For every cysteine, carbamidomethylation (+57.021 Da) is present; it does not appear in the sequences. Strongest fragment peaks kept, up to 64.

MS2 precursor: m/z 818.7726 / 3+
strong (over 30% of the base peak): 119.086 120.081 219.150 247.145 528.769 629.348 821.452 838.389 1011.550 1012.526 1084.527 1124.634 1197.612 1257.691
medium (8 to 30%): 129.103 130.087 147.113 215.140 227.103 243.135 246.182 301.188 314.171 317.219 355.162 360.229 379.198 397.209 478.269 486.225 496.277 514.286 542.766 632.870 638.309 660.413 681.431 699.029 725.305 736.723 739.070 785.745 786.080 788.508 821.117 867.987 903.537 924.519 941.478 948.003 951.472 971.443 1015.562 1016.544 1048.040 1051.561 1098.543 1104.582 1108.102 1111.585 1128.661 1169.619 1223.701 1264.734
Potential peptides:
* VFLAECHNLLPEQDKMLVAVK (near certain)
Formula: C110H180N28O31S2 | Theoretical neutral mass: 2453.2811 Da | Matched intensity: 59% | Protein match: High affinity nerve growth factor receptor (NTRK1, P04629) | Species: Homo sapiens | Observed mass: 2453.296 Da | Order taken from the database: H7-N8, P11-Q13, M16-V18
What each peak is: 147.113 -> y1, 246.182 -> y2, 317.219 -> y3, 660.413 -> y6, 788.508 -> y7, 903.537 -> y8, 1257.691 -> y11, 629.348 -> y11++, 867.987 -> y15++, 948.003 -> y16++, 1012.526 -> y17++, 1048.040 -> y18++, 699.029 -> y18+++, 1104.582 -> y19++, 736.723 -> y19+++, 785.745 -> y20+++, 247.145 -> b2, 360.229 -> b3, 971.443 -> b8, 486.225 -> b8++, 1084.527 -> b9, 542.766 -> b9++, 1197.612 -> b10, 129.103 -> y1-H2O, 130.087 -> y1-NH3, 219.150 -> a2, 1169.619 -> a10, 227.103 -> internal-PE, 314.171 -> internal-LAE, 355.162 -> internal-PEQ, 120.081 -> F immonium, 786.080 -> y20+++ isotope

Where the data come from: Source species: Homo sapiens. Sample conditions: strain: SH-SY5Y; material: cells; genotype: tetracycline-inducible TrkA expression, induced; treatment: NGF, unstimulated control (SILAC mix); method: Q Exactive, triple SILAC labelling; extract: TrkA interactome pull-down; silac time points: 0, 5, 10 min. Digested with trypsin. MS2 fragmentation method: HCD.